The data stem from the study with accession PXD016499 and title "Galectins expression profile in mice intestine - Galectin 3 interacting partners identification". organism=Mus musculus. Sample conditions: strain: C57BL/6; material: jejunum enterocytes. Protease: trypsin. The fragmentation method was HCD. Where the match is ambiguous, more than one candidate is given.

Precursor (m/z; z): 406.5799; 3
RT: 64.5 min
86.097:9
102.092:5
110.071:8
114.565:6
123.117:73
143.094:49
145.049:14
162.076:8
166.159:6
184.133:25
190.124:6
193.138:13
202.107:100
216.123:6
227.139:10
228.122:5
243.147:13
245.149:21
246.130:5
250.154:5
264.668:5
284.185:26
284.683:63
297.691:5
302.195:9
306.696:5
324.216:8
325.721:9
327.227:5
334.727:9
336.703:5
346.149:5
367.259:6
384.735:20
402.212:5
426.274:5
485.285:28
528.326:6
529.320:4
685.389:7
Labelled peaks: no ion series assigned
Top candidate: unassigned